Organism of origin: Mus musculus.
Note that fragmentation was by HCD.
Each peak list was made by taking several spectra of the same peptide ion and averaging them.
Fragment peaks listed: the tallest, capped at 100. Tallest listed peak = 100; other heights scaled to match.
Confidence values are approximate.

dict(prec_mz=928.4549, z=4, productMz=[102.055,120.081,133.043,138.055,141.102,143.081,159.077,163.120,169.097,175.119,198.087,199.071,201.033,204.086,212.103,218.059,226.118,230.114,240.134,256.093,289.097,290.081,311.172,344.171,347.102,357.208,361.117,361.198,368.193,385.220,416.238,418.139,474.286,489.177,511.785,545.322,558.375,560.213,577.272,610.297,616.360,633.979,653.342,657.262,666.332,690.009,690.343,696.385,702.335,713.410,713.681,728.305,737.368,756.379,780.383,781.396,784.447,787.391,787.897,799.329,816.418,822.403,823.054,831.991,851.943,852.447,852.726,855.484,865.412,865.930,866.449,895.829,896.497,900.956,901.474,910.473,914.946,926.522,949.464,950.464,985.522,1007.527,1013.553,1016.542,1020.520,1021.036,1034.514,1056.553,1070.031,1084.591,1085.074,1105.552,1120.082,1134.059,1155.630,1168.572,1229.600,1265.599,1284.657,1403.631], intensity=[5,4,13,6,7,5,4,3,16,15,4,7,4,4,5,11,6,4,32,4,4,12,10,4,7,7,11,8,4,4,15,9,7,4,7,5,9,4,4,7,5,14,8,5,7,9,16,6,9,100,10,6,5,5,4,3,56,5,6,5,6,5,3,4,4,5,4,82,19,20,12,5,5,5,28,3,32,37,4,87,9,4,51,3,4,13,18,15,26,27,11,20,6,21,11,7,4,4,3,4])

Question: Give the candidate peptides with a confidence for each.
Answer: (itraq4)-RDGPGLGRS(ph)PGEPSAAVAPAAAGC(cam)EAASAAAPAALWR (prob. 99%)

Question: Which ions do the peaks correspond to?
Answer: 102.06 (imm E) | 133.04 (imm C(cam)) | 141.10 (int. AP-CO) | 143.08 (int. AA) | 159.08 (int. SA) | 169.10 (int. AP) | 175.12 (y1) | 212.10 (int. GPG) | 218.06 (int. GC(cam)) | 230.11 (int. SAA) | 240.13 (int. APA) | 289.10 (int. AGC(cam)) | 290.08 (int. C(cam)E) | 311.17 (int. APAA) | 344.17 (y2-NH3) | 347.10 (int. GC(cam)E) | 357.21 (y6++) | 361.12 (int. C(cam)EA) | 361.20 (y2) | 368.19 (int. PAAAG) | 416.24 (b2) | 418.14 (int. AGC(cam)E) | 474.29 (y3) | 511.79 (b9-H3PO4++) | 545.32 (y4) | 577.27 (b16+++) | 610.30 (b17+++) | 616.36 (y5) | 633.98 (b18+++) | 653.34 (b12-H3PO4++) | 666.33 (b19+++) | 690.01 (b20+++) | 690.34 (b20+++ isotope) | 696.39 (y6-NH3) | 702.34 (b12++) | 713.41 (y6) | 713.68 (b21+++) | 737.37 (b22+++) | 756.38 (b23+++) | 784.45 (y7) | 816.42 (b16-H3PO4++) | 822.40 (y17++) | 852.73 (b25+++) | 855.48 (y8) | 865.41 (b16++) | 901.47 (b18-H3PO4++) | 914.95 (b17++) | 926.52 (y9) | 950.46 (b18++) | 985.52 (b20-H3PO4++) | 1013.55 (y10) | 1021.04 (b21-H3PO4++) | 1034.51 (b20++) | 1056.55 (b22-H3PO4++) | 1070.03 (b21++) | 1084.59 (y11) | 1085.07 (b23-H3PO4++) | 1105.55 (b22++) | 1134.06 (b23++) | 1155.63 (y12) | 1229.60 (b25-H3PO4++)

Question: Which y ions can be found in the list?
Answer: y1, y2, y3, y4, y5, y6, y7, y8, y9, y10, y11, y12 and y17.

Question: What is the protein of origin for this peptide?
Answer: NAD-dependent protein deacetylase sirtuin-1 (Sirt1, Q923E4), residues 38 to 74.

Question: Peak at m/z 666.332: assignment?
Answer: mz=666.332; ion=b19+++; description=the first 19 residues (RDGPGLGRSPGEPSAAVAP), charge 3+

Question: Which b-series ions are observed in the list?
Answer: b2, b12, b16, b17, b18, b19, b20, b21, b22, b23 and b25.